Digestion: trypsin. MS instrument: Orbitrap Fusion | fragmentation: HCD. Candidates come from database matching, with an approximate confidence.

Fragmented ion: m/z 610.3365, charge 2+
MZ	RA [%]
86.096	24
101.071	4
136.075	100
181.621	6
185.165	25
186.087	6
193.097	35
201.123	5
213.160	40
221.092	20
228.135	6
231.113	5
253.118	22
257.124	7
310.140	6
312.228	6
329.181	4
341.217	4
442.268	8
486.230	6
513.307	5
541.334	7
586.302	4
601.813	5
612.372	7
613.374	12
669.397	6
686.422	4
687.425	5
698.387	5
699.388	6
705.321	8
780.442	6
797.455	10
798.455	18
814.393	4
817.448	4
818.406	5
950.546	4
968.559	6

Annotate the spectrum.
- 253.118: y2 +YA
- 310.140: y3 +G
- 213.160: b2 +VL
- 312.228: b3 +V
- 541.334: b6 +TGA
- 612.372: b7 +A
- 669.397: b8 +G
- 797.455: b9 +Q
- 185.165: a2
- 186.087: int(GQ)
- 193.097: int(GY-CO)
- 201.123: int(VT)
- 221.092: int(GY)
- 257.124: int(AGQ)
- 329.181: int(VTGA)
- 86.096: L/I immonium
- 101.071: Q immonium
- 136.075: Y immonium

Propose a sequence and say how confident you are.
VLVTGAAGQIGYA
Chance of being right: 0.99